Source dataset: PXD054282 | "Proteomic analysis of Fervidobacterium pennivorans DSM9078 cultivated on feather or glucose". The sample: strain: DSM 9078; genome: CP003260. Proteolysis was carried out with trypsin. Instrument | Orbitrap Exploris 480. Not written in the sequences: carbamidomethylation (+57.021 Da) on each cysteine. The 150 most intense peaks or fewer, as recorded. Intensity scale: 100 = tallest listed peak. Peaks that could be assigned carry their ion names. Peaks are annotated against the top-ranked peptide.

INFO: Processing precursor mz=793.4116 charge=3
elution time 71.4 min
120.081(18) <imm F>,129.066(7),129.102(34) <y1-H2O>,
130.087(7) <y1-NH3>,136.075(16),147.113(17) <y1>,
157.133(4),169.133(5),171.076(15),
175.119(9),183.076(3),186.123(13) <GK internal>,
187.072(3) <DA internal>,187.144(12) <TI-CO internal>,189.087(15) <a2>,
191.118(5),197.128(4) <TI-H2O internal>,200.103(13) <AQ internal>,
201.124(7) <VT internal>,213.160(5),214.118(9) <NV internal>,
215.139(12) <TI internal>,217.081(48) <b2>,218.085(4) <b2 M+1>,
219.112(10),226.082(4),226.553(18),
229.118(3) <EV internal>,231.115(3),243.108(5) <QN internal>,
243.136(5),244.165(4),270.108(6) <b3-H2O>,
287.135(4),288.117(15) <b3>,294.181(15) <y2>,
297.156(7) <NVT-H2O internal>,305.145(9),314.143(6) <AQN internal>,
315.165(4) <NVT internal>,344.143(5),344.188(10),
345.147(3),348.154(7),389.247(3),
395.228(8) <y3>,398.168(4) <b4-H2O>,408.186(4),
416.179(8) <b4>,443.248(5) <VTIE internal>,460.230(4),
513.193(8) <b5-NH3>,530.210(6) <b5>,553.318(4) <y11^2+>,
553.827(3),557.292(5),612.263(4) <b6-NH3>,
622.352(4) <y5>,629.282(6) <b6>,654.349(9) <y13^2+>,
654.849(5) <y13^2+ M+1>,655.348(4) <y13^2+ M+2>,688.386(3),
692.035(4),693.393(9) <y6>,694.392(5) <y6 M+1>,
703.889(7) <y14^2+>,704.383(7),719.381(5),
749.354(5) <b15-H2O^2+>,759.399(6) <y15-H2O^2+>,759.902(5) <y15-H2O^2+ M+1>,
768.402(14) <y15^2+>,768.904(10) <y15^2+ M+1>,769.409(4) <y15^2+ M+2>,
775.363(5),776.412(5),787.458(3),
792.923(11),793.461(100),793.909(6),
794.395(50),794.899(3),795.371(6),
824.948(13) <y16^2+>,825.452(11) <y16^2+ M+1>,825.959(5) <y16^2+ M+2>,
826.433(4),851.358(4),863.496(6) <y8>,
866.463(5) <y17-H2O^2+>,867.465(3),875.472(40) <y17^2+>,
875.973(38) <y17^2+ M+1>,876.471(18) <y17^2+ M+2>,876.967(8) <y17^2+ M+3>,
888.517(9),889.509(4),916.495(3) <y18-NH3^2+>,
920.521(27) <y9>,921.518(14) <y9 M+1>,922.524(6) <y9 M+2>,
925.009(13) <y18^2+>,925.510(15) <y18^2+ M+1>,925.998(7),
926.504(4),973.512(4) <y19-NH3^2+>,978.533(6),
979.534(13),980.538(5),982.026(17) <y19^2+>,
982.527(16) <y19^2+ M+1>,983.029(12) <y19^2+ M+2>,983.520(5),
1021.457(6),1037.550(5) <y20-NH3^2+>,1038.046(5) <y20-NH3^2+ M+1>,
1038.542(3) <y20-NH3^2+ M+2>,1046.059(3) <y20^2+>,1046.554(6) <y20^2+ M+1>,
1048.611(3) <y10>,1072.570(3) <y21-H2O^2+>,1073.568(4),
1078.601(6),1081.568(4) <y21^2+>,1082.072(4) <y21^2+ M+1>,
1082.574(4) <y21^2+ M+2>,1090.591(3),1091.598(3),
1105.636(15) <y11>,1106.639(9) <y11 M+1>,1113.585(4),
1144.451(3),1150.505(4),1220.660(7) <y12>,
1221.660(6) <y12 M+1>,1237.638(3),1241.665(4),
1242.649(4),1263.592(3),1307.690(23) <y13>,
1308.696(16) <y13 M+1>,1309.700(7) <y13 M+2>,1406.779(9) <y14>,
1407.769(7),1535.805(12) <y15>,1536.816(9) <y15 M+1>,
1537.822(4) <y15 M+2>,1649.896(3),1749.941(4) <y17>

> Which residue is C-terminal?
Residue: lysine (K).

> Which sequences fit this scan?
TDAQNVTIEVSDGKGGIANLTFK
Confidence: almost certain, 99%